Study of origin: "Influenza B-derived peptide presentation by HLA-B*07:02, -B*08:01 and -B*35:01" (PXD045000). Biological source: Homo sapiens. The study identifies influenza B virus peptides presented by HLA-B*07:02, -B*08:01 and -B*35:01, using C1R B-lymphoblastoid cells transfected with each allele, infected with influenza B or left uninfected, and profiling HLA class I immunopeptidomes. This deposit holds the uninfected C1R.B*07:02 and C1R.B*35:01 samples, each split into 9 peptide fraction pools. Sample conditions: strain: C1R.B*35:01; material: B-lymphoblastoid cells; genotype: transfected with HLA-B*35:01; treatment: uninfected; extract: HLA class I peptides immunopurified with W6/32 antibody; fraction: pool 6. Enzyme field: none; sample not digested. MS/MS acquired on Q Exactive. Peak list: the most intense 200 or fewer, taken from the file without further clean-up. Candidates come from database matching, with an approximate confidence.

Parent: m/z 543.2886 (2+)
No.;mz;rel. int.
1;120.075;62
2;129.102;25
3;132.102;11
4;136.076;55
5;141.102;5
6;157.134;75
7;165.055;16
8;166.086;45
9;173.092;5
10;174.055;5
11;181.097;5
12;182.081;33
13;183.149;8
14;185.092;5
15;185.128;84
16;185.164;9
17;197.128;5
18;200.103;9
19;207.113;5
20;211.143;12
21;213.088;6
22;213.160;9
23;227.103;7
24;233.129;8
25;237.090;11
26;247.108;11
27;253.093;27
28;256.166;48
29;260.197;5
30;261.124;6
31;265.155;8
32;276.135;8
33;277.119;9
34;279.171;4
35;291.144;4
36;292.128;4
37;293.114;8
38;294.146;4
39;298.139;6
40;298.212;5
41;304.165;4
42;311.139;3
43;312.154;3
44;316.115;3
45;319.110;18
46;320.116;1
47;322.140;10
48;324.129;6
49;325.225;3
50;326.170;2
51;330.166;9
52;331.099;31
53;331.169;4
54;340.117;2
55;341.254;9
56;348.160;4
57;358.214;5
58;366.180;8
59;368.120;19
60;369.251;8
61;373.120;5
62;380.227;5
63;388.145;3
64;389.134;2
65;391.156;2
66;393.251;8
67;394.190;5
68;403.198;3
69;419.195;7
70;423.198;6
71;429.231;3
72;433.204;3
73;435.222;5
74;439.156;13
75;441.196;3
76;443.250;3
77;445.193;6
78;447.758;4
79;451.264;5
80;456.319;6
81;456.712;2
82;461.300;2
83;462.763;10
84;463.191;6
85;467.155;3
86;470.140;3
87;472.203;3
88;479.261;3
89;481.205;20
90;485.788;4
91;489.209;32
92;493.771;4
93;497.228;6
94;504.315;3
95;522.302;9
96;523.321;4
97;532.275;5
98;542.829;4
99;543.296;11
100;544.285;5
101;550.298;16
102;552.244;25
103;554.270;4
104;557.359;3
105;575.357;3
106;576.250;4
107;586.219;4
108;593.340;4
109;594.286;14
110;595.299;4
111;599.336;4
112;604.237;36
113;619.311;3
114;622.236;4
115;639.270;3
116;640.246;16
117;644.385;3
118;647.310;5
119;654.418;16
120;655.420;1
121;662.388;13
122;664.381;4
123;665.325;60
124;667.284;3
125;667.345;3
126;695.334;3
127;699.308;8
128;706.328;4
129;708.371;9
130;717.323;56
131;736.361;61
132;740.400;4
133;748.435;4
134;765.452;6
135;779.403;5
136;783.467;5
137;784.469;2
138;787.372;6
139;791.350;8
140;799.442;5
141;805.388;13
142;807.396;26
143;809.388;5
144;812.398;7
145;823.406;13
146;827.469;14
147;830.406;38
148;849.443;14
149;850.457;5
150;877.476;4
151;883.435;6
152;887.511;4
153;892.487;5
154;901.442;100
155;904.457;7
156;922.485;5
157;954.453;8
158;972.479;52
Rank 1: LAALLDHDAF
Probability: 99%
PTMs: none; Precursor mass error: +6.8 ppm; Backbone bonds with an ion: 8 of 9; Source protein: Serine/threonine-protein phosphatase 6 regulatory ankyrin repeat subunit C (ANKRD52, Q8NB46); Taxon: Homo sapiens; Order not shown by the fragments: H7-D8
Peaks accounted for: 157.134 a(2) | 166.086 y(1) | 185.128 b(2) | 256.166 b(3) | 298.212 int(ALL) | 324.129 int(HDA) | 341.254 a(4) | 366.180 int(LDH) | 368.120 int(DHD) | 369.251 b(4) | 439.156 int(DHDA) | 479.261 int(LLDH) | 481.205 int(LDHD) | 489.209 y(4) | 604.237 y(5) | 699.308 y(6)-H2O | 717.323 y(6) | 812.398 y(7)-H2O | 830.406 y(7) | 849.443 b(8) | 883.435 y(8)-H2O | 901.442 y(8) | 972.479 y(9)